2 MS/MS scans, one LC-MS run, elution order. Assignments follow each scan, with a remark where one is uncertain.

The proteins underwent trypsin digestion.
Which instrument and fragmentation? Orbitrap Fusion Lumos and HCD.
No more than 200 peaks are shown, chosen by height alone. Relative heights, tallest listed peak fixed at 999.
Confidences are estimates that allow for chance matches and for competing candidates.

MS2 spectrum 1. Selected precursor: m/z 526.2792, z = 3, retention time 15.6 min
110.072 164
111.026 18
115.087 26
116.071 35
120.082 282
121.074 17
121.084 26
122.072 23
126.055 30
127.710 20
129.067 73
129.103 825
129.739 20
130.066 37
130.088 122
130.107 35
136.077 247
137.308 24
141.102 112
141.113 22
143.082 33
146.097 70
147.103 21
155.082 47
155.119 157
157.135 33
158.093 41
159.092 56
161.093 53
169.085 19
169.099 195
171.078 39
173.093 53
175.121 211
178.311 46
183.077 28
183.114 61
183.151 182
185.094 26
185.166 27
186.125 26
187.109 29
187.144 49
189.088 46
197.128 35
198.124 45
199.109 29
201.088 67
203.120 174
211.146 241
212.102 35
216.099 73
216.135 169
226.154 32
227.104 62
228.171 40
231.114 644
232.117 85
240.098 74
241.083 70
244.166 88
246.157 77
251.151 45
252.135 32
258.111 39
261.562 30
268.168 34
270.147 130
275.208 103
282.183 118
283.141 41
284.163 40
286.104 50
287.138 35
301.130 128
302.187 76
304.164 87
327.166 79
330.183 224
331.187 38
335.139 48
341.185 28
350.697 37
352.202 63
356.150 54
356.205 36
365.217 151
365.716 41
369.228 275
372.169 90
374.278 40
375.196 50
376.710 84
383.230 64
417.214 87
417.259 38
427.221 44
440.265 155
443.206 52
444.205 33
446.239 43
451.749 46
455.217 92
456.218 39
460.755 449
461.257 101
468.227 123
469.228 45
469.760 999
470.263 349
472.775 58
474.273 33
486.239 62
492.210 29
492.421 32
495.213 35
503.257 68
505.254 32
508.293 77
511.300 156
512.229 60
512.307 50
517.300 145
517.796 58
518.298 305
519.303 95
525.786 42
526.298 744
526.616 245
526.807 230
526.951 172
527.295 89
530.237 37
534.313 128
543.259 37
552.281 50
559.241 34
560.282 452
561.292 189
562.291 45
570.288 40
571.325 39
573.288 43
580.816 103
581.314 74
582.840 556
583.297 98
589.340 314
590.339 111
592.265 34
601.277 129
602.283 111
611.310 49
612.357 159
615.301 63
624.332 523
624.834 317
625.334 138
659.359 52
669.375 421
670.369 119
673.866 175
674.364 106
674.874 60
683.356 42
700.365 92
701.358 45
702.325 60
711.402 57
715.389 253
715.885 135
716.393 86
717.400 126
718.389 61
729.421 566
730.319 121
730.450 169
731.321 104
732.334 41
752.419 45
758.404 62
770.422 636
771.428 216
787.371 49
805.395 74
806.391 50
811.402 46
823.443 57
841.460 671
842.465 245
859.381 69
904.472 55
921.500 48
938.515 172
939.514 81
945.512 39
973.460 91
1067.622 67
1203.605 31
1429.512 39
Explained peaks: no assignments
Suggested sequence: unidentified

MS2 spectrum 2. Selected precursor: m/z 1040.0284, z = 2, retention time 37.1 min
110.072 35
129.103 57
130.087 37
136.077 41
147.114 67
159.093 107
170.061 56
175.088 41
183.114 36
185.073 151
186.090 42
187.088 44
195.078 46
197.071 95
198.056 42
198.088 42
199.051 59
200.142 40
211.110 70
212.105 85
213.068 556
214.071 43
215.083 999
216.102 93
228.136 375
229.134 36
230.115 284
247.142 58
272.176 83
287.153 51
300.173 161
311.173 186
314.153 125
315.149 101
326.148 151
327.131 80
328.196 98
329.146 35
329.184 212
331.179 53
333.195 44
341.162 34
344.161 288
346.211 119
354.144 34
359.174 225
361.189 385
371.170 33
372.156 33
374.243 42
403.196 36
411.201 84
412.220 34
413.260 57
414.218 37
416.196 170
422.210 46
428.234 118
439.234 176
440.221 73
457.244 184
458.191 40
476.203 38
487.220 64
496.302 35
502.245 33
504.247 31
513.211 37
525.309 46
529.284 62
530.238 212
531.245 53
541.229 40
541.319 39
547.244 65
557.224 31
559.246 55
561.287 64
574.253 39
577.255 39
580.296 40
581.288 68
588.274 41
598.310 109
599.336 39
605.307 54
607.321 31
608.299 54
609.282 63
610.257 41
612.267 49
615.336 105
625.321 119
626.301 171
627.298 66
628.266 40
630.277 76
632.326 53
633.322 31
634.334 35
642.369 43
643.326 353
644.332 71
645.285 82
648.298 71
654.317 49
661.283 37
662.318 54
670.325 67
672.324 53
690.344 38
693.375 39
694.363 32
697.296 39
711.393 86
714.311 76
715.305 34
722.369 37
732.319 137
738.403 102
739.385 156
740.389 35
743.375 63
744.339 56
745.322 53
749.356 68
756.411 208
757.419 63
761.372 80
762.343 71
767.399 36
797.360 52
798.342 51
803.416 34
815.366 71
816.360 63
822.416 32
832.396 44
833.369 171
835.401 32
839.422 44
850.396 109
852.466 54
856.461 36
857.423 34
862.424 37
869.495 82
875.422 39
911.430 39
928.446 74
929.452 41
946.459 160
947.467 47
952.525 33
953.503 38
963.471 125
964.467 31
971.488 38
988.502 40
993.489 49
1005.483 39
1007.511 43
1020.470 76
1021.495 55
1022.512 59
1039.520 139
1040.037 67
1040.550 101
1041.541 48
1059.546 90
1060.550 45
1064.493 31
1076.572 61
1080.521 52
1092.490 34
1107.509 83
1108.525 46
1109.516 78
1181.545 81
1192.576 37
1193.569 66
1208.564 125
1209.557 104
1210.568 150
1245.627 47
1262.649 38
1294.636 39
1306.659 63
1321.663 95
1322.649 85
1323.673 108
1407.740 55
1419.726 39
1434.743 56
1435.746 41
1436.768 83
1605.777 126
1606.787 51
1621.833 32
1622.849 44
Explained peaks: 272.176 = y2; 643.326 = y6; 756.411 = y7; 869.495 = y8; 216.102 = b2; 329.184 = b3; 1109.516 = b12; 1210.568 = b13; 1323.673 = b14; 1436.768 = b15; 1622.849 = b17; 440.221 = y4-NH3; 625.321 = y6-H2O; 626.301 = y6-NH3; 738.403 = y7-H2O; 739.385 = y7-NH3; 852.466 = y8-NH3; 952.525 = y9-H2O; 953.503 = y9-NH3; 1321.663 = y13-NH3; 767.399 = y16-H2O++; 198.088 = b2-H2O; 311.173 = b3-H2O; 835.401 = b9-NH3; 963.471 = b10-H2O; 1092.490 = b12-NH3; 1192.576 = b13-H2O; 1193.569 = b13-NH3; 1306.659 = b14-NH3; 1419.726 = b15-NH3; 1605.777 = b17-NH3; 1040.037 = prec++; 212.105 = int. AGT-H2O; 230.115 = int. AGT; 372.156 = int. DAGQ; 627.298 = y6-NH3 13C; 644.332 = y6 13C; 740.389 = y7-NH3 13C; 757.419 = y7 13C; 964.467 = b10-H2O 13C; 1606.787 = b17-NH3 13C
Suggested sequence: QSLAQAAAQ[-17.0265]EAGTLLDAGQPR
Confidence: unlikely